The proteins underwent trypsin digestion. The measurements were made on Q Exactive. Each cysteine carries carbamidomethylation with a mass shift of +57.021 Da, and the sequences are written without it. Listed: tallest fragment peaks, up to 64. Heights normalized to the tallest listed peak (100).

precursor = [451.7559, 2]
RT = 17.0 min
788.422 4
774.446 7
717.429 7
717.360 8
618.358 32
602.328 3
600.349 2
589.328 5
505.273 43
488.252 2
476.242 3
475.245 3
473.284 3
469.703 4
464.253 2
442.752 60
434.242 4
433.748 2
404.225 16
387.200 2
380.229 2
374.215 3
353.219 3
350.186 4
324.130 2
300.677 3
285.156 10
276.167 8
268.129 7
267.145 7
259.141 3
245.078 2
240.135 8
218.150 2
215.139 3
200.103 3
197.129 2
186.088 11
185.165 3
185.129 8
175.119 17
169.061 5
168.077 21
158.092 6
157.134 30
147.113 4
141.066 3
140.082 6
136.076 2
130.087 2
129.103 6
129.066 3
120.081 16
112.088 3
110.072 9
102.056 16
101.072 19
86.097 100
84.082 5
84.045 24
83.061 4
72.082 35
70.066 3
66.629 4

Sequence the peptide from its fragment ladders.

The 2+ precursor at m/z 451.7559 corresponds to a neutral mass of 901.497 Da.

For the y series, read from the C-terminus and start from water plus a proton (19.018):
y1 175.119: +156.101 = R
y2 276.167: +101.048 = T
y3 404.225: +128.058 = Q
y4 505.273: +101.048 = T
y5 618.358: +113.085 = L/I
y6 717.429: +99.071 = V
y7 774.446: +57.017 = G
From the final y ion to the full peptide (MH+): 128.06 = Q

b series, read from the N-terminus, beginning at a proton (1.007):
b2 186.088: +185.081 = tentatively A + N, or G + Q, order unknown
b3 285.156: +99.068 = V

The peptide matched here is QGVLTQTR; its mass is calculated as 901.498 Da. Note that the steps do not separate L from I.

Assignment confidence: very high, 99%
Fragment matches: 175.12 y(1), 276.17 y(2), 404.23 y(3), 505.27 y(4), 618.36 y(5), 717.43 y(6), 774.45 y(7), 186.09 b(2), 285.16 b(3), 259.14 y(2)-NH3, 387.20 y(3)-NH3, 488.25 y(4)-NH3, 600.35 y(5)-H2O, 300.68 y(5)-H2O++, 168.08 b(2)-H2O, 169.06 b(2)-NH3, 267.15 b(3)-H2O, 268.13 b(3)-NH3, 380.23 b(4)-H2O, 101.07 a(1), 158.09 a(2), 442.75 parent-H2O++, 197.13 int LT-H2O, 215.14 int LT, 72.08 Imm-V, 84.05 Imm-Q-NH3, 86.10 Imm-L/I, 112.09 Imm-R-NH3